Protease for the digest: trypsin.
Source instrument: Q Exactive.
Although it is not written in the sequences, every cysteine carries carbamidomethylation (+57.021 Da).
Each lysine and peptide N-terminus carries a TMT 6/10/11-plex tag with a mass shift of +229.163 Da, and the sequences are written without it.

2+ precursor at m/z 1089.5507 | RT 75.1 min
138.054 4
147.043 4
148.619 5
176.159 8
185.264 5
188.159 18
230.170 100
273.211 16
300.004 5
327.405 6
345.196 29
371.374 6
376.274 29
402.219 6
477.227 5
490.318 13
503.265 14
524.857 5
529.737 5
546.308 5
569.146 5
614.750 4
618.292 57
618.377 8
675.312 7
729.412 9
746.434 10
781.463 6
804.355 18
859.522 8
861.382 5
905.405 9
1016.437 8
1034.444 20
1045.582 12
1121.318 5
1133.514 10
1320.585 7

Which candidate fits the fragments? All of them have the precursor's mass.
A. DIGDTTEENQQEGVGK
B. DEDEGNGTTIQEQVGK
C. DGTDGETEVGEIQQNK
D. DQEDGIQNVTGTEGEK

C
Matched fragment ions of the b and y series: 2 for A, 2 for B, 15 for C and 2 for D.

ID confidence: 99%
Assigned peaks: 230.170 [intact tag], 345.196 [b1], 376.274 [y1], 402.219 [b2], 490.318 [y2], 503.265 [b3], 618.292 [b4], 618.377 [y3], 675.312 [b5], 729.412 [y4-17], 746.434 [y4], 804.355 [b6], 859.522 [y5], 905.405 [b7], 1016.437 [b8-18], 1034.444 [b8], 1045.582 [y7], 1133.514 [b9]